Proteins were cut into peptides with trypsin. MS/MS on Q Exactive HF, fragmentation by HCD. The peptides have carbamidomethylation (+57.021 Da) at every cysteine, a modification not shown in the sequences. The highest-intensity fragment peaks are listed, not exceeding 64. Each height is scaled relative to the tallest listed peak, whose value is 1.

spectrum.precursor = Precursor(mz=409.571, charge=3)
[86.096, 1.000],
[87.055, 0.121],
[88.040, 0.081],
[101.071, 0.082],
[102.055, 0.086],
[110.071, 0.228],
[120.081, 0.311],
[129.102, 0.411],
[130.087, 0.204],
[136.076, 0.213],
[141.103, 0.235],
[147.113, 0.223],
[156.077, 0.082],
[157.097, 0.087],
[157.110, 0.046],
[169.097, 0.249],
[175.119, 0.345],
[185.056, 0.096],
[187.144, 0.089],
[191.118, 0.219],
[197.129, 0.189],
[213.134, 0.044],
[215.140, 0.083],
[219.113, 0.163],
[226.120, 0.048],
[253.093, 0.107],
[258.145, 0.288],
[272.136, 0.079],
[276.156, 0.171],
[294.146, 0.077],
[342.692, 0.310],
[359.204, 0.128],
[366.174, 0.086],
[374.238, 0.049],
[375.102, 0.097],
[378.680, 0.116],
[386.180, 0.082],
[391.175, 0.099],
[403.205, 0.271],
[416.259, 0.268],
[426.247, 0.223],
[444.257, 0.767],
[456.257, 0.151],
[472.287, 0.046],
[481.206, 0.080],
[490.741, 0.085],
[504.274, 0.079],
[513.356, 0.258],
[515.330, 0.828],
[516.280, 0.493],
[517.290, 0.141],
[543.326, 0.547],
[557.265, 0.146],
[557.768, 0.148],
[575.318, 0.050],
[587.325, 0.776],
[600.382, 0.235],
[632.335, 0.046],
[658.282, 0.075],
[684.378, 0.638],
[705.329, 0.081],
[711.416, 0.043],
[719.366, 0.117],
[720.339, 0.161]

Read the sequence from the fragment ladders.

Given a precursor m/z of 409.571 and a charge of 3+, the neutral mass equals 1225.691 Da.

From the C-terminus, the y series, with water plus one proton (19.018) as its origin:
y1 175.119: +156.101 = R
y3 403.205: +228.086 = perhaps M + P, or N + N (order unknown)
y5 587.325: +184.120 = perhaps A + L/I (order unknown)
y6 684.378: +97.053 = P
Between the last y ion and the whole peptide (MH+): 542.32 = a stretch of undetermined residues

b series, N-terminal residue first, counted from a proton (1.007):
b? 444.257: +443.250 = a stretch of undetermined residues
b? 543.326: +99.069 = V
b? 711.416: +168.090 = perhaps A + P (order unknown)

Across the two ladders, b 711.416 to the complement of y 587.325: 71.04 = A
Across the two ladders, b 711.416 to the complement of y 403.205: 113.08 = L/I

Reading, N- to C-terminus: [443.250 Da]VPAL[228.086 Da]R (unresolved stretches are given as masses). Any L could be I.

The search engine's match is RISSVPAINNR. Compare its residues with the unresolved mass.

443.250: RISS, 443.249 by calculation
228.086: NN, 228.086 by calculation
Total: 1225.689 Da calculated, 1225.691 Da from the precursor.

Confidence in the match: secure, 99%
Labelled peaks: imm. L/I (86.096), imm. N (87.055), internal PA-CO (141.103), y1-H2O (157.110), internal PA (169.097), y1 (175.119), internal VP (197.129), y2-NH3 (272.136), y6 2+ (342.692), y3-NH3 (386.180), y3 (403.205), a4 (416.259), b4-H2O (426.247), b4 (444.257), a5 (515.330), b5 (543.326), y5 (587.325), y6 (684.378), b7 (711.416)